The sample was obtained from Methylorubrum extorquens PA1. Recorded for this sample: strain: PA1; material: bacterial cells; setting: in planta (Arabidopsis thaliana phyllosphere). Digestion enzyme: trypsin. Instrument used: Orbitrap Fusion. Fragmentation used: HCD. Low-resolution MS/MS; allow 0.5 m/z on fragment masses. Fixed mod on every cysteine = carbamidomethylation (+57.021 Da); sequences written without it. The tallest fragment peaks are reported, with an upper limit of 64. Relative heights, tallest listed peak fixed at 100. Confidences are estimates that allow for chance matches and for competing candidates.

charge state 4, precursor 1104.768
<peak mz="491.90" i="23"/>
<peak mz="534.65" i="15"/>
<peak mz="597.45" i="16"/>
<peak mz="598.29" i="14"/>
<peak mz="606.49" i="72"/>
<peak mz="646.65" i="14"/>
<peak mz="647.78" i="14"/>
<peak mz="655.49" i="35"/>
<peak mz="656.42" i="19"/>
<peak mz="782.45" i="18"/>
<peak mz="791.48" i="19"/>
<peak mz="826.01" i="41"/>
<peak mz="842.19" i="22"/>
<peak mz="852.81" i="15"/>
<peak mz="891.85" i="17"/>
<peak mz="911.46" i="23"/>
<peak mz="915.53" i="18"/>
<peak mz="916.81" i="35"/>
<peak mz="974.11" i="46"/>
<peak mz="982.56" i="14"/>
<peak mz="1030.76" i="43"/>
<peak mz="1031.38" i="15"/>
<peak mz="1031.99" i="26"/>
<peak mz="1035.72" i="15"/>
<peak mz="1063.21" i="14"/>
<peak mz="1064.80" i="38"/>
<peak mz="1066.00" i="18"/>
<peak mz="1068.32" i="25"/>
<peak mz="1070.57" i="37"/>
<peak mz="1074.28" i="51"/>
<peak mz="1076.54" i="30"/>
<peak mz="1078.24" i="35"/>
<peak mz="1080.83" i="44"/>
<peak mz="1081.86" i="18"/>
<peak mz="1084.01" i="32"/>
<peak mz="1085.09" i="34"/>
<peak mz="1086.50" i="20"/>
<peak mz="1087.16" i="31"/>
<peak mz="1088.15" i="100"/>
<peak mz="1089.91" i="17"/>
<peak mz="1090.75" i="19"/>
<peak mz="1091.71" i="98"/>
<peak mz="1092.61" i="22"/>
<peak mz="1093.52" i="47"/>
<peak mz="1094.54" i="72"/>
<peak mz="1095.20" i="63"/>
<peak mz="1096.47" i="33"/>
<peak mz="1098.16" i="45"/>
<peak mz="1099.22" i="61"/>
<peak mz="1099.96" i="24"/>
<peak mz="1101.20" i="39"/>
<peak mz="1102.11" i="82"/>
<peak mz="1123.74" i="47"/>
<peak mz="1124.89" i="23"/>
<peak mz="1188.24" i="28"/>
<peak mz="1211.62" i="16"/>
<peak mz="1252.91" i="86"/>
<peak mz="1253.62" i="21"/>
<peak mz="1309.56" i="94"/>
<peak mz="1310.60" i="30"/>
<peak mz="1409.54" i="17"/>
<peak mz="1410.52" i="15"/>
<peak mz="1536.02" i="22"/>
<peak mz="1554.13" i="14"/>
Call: ELHSVTDEANDVSTTSLLEEWIDQSEERTWFLYESTR - very strong, 99%
Theoretical neutral mass: 4415.0353 Da
Explained intensity: 27%
Bonds covered: 13 of 36
Stretches of unproven order: E1-D7, S13-T15, S16-L17, W21-W30, F31-L32, Y33-R37
Assignments: 491.90: b9 2+, 606.49: b11 2+, 655.49: y5, 656.42: y5 M+1, 782.45: b7, 911.46: b8, 915.53: y7, 982.56: b9, 1086.50: b20 2+, 1096.47: b10, 1123.74: y17 2+, 1188.24: y18 2+, 1211.62: b11, 1252.91: y19 2+, 1309.56: y20 2+, 1409.54: y22 2+, 1554.13: y25 2+